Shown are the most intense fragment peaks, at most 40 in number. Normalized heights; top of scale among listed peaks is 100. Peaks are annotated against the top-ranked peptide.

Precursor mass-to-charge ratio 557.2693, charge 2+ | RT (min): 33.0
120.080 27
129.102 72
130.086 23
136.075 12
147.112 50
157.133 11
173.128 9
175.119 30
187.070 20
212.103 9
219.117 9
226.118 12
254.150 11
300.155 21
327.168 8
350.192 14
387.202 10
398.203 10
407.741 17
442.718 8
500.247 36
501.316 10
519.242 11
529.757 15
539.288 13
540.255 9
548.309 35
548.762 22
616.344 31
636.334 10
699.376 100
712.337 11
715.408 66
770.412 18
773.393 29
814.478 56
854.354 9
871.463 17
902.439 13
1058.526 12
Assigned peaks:
mz,ion
120.080,F immonium
129.102,y(1)-H2O+
130.086,y(1)-NH3+
147.112,y(1)+
212.103,b(2)+
387.202,y(6)++
442.718,y(7)-H2O++
500.247,y(8)++
548.762,prec-NH3++
636.334,y(5)+
773.393,y(6)+
854.354,b(7)+
902.439,y(7)+
Ranked matches:
1. NPEHNDFLK, near certain
Mods: none; Molecular formula: C49H72N14O16; Matched intensity: 35%; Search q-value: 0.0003; Termini: one end was not made by the enzyme

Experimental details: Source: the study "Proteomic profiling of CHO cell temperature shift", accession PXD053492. Sample origin: Cricetulus griseus. The sample: strain: CHO-K1 (monoclonal antibody producing); material: cells; medium: SFM-II; treatment: 37 °C (no shift). The protease used was trypsin. Tandem mass spectra were obtained on Orbitrap Eclipse by means of HCD fragmentation.